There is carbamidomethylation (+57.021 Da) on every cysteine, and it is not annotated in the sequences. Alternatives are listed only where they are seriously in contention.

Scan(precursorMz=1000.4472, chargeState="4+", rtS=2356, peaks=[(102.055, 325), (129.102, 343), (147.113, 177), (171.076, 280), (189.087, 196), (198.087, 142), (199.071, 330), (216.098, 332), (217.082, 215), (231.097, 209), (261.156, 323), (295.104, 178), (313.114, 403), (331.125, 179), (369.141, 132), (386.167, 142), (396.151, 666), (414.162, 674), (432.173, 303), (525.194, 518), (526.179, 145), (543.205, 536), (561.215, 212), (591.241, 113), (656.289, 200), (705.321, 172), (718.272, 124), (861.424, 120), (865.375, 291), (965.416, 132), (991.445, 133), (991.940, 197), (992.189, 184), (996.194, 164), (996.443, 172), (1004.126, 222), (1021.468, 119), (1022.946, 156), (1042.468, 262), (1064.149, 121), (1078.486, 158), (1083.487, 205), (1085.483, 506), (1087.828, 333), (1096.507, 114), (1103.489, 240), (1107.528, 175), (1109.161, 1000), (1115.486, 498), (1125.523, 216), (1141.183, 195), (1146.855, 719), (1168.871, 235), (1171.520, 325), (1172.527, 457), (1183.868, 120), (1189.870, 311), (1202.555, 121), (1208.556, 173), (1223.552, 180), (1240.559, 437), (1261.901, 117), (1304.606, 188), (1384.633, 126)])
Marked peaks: y(1) 147.113, y(2) 261.156, y(5) 705.321, y(6) 861.424, y(8) 1171.520, y(10) 1384.633, y(13)++ 865.375, y(16)++ 1022.946, y(18)++ 1115.486, y(20)++ 1240.559, y(21)++ 1304.606, y(24)+++ 1004.126, y(25)+++ 1042.468, y(26)+++ 1085.483, y(27)+++ 1109.161, y(28)+++ 1146.855, y(29)+++ 1189.870, y(30)+++ 1223.552, b(2) 217.082, b(3) 331.125, b(4) 432.173, b(5) 561.215, b(18)++ 1021.468, y(1)-H2O 129.102, y(4)-NH3 591.241, y(8)-CH4SO 1107.528, y(18)-CH4SO++ 1083.487, y(20)-CH4SO++ 1208.556, b(2)-H2O 199.071, b(3)-H2O 313.114, b(4)-H2O 414.162, b(5)-H2O 543.205, b(6)-H2O 656.289, a(1) 102.055, a(2) 189.087, precursor-NH3++++ 996.194, internal-NT-H2O 198.087, internal-NT 216.098, internal-TE 231.097, precursor-NH3++++ isotope 996.443, y(8) isotope 1172.527
Leading candidate: ESNTELAEDCEIKHLGQSLDCNANVYM(ox)RPW(diox)ENK (probable, 85%)
Molecular formula: C165H256N48O62S3
Theoretical neutral mass: 3997.7517 Da
Precursor mass error: +2.0 ppm
Share of listed intensity explained: 72%
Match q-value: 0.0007
Source protein: Kininogen-1 (Kng1, O08677)
Position in protein: 330-362
Measured neutral mass: 3997.760 Da
Residues the ladder does not order: E1-S2, C10-I12, H14-L15, G16-Q17, L19-D20, C21-A23, N24-V25, Y26-M27, P29-E31

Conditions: The sample material stems from Mus musculus. Aged female mice were fed a high-fat diet with angiotensin II infusion to model HFpEF, then treated with semaglutide, vehicle or pair feeding, and compared with chow controls. Left ventricle and plasma proteomes were measured. Sample conditions: material: blood plasma. Cleaved with trypsin. Fragmentation used: HCD.